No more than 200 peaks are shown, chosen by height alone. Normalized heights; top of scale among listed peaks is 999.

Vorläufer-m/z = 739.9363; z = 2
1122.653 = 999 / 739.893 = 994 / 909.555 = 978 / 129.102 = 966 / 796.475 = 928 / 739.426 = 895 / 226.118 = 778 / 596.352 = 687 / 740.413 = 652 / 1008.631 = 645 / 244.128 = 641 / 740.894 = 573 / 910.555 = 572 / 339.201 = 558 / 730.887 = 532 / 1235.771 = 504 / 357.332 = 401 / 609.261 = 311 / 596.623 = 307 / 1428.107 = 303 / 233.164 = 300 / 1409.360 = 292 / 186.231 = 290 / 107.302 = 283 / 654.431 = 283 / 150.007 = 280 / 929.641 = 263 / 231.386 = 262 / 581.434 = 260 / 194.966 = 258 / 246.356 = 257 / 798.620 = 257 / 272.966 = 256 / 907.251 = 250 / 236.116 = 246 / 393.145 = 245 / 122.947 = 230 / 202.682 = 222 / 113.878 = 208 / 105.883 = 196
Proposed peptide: DKLNVITVGPRGPL, 0.90
Modifications: none
Molecular formula: C66H115N19O19
Precursor mass error: -2.4 ppm
Matched intensity: 40%
Backbone bonds with an ion: 6 of 13
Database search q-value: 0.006
Taxon: Homo sapiens
Neutral mass: 1477.858 Da
Stretches of unproven order: D1-K2, T7-V8, G9-L14
Fragment assignments:
m/z 1122.653: y11
m/z 909.555: y9
m/z 796.475: y8
m/z 226.118: b2-H2O
m/z 596.352: y6
m/z 1008.631: y10
m/z 244.128: b2
m/z 910.555: y9 iso1
m/z 339.201: b3-H2O
m/z 1235.771: y12

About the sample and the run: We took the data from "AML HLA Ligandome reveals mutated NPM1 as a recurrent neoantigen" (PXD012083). This one is from Homo sapiens. The sample: material: peripheral blood mononuclear cells; clinical group: acute myeloid leukemia; extract: HLA-bound peptides (immunoprecipitation). No enzymatic digestion preceded the measurement of these peptides. Frag. method: HCD.